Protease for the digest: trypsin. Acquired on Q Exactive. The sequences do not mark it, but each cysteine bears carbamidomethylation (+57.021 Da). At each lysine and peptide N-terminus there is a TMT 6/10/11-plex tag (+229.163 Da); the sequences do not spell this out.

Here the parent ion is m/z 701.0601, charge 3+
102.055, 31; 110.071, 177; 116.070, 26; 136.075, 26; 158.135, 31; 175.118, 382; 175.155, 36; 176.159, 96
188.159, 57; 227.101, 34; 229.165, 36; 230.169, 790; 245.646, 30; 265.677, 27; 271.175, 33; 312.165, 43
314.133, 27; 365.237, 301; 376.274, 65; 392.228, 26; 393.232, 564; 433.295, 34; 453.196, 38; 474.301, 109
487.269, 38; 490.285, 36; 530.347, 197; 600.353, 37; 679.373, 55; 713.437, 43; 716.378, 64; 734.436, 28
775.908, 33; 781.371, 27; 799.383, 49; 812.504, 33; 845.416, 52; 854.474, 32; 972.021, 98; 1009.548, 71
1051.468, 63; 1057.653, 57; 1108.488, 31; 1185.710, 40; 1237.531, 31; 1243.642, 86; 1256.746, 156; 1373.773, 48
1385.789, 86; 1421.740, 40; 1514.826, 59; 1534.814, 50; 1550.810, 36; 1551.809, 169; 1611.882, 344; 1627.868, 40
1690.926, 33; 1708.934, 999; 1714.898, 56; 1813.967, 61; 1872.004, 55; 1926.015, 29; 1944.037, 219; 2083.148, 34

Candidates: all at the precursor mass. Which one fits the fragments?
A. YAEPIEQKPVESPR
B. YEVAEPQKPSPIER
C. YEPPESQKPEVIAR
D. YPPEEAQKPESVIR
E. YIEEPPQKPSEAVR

The answer is D.

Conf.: almost certain, 99%
Interpreted peaks: immonium E = 102.06, immonium Y = 136.08, y1 = 175.12, internal PE = 227.10, tag ion = 230.17, y2-NH3 = 271.18, internal PES = 314.13, a1 = 365.24, b1 = 393.23, internal PPEE = 453.20, y4 = 474.30, b2 = 490.29, b4 = 716.38, b5 = 845.42, y7 = 1057.65, y8 = 1185.71, y9 = 1256.75, y10 = 1385.79, y11 = 1514.83, y12 = 1611.88, b10 = 1627.87, y13-H2O = 1690.93, y13 = 1708.93, b11 = 1714.90, b12 = 1813.97